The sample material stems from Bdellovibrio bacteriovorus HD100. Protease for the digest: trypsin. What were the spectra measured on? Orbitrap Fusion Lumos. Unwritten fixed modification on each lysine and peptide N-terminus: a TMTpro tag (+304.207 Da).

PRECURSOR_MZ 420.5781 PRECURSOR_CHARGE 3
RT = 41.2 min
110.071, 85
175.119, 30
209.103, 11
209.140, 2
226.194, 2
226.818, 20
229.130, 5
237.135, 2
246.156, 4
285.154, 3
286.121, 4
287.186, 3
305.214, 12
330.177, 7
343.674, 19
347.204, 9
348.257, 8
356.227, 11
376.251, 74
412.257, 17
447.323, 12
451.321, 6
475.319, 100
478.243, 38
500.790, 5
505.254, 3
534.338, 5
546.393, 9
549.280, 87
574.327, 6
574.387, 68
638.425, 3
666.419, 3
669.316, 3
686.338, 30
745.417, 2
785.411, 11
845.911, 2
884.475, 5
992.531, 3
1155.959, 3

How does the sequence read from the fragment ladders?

The precursor ion at m/z 420.5781 carries charge 3+, so its neutral mass is 1258.712 Da.

From a start of water plus a proton (19.018), the y ions read from the C-terminal end:
y1 175.119: +156.101 = R
y2 246.156: +71.037 = A
y3 347.204: +101.048 = T
y4 478.243: +131.039 = M
y5 549.280: +71.037 = A
y6 686.338: +137.058 = H
y7 785.411: +99.073 = V
y8 884.475: +99.064 = V
From the last y ion up to MH+: 375.24 = A with the terminal +304.21

In the b series, reading runs from the N-terminus and begins at a proton (1.007):
b1 376.251: +375.244 = A with the terminal +304.21
b2 475.319: +99.068 = V
b3 574.387: +99.068 = V

Matched to AVVHAMTAR, 1258.714 Da calc.

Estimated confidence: 99%
Annotation:
* 175.119 = y(1) +R
* 246.156 = y(2) +A
* 347.204 = y(3) +T
* 478.243 = y(4) +M
* 549.280 = y(5) +A
* 686.338 = y(6) +H
* 343.674 = y(6)^2+
* 785.411 = y(7) +V
* 884.475 = y(8) +V
* 376.251 = b(1) +A
* 475.319 = b(2) +V
* 574.387 = b(3) +V
* 356.227 = b(4)^2+ +H
* 229.130 = y(2)-NH3
* 330.177 = y(3)-NH3
* 669.316 = y(6)-NH3
* 348.257 = a(1)
* 447.323 = a(2)
* 546.393 = a(3)
* 209.103 = internal-HA
* 209.140 = internal-VH-CO
* 237.135 = internal-VH
* 110.071 = immonium H
* 305.214 = whole tag